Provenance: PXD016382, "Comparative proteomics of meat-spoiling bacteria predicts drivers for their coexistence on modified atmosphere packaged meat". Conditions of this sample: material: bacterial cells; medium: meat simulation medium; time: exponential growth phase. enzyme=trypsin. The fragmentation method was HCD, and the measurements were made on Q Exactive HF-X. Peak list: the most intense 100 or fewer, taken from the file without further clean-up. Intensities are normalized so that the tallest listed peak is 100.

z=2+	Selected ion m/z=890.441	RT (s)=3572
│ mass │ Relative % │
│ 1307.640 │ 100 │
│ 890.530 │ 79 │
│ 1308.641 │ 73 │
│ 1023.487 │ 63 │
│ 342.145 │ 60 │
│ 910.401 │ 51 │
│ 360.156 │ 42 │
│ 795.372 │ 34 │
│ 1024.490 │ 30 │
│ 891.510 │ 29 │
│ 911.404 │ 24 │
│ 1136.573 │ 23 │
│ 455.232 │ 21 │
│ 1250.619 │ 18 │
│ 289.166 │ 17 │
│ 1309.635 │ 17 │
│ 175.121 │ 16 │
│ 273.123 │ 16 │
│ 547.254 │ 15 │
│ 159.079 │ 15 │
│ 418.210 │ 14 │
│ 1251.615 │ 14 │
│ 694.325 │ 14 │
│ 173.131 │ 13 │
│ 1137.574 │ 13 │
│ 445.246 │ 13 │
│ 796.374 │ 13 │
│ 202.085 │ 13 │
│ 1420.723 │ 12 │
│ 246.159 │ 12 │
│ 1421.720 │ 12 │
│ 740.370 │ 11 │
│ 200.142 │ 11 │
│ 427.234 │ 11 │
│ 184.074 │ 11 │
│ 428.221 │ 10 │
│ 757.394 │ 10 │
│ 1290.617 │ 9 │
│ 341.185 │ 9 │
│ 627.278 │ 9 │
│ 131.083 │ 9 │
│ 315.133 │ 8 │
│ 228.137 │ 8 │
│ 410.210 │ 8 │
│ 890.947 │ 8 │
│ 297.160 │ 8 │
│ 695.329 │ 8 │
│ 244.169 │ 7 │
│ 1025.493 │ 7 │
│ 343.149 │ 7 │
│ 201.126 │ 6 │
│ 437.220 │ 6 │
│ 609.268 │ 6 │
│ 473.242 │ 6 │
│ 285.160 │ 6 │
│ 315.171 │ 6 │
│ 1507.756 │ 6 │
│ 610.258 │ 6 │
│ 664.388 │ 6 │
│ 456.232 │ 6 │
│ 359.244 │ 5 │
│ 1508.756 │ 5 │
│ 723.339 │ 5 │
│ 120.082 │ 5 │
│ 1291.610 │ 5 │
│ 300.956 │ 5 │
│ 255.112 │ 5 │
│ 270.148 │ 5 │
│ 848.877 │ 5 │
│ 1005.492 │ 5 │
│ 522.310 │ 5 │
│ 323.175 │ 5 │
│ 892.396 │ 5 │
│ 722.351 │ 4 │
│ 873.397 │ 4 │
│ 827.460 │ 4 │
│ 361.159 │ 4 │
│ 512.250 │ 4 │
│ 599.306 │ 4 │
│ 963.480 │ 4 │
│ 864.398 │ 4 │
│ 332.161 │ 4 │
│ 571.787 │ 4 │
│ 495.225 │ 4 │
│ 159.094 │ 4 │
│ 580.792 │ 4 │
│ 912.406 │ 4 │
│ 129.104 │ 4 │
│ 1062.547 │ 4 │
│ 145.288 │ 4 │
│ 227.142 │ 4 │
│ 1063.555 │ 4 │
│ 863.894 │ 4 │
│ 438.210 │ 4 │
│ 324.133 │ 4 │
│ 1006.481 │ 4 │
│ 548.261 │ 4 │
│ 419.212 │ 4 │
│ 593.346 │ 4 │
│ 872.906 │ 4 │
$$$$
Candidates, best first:
- SANSIGNLLDTFEENR, probability 99%
PTMs: none
Elemental formula: C74H118N22O29
Calculated mass: 1778.8435 Da
Explained intensity: 75%
Peak labels: 175.121: y1, 289.166: y2, 418.210: y3, 547.254: y4, 694.325: y5, 795.372: y6, 910.401: y7, 1023.487: y8, 512.250: y8^2+, 1136.573: y9, 1250.619: y10, 1307.640: y11, 1420.723: y12, 1507.756: y13, 159.079: b2, 273.123: b3, 360.156: b4, 473.242: b5, 757.394: b8, 892.396: y7-H2O, 1290.617: y11-NH3, 255.112: b3-H2O, 342.145: b4-H2O, 455.232: b5-H2O, 627.278: b7-NH3, 740.370: b8-NH3, 131.083: a2, 332.161: a4, 445.246: a5, 173.131: int SI-CO, 184.074: int NS-H2O, 200.142: int NL-CO, 201.126: int SI, 202.085: int NS, 228.137: int NL, 285.160: int IGN, 297.160: int NSI-H2O, 315.171: int NSI, 120.082: imm F, 343.149: b4-H2O isotope, 361.159: b4 isotope, 419.212: y3 isotope, 456.232: b5-H2O isotope, 548.261: y4 isotope, 695.329: y5 isotope, 796.374: y6 isotope, 911.404: y7 isotope, 912.406: y7 2nd isotope, 1024.490: y8 isotope, 1025.493: y8 2nd isotope, 1137.574: y9 isotope, 1251.615: y10 isotope, 1291.610: y11-NH3 isotope, 1308.641: y11 isotope, 1309.635: y11 2nd isotope, 1421.720: y12 isotope, 1508.756: y13 isotope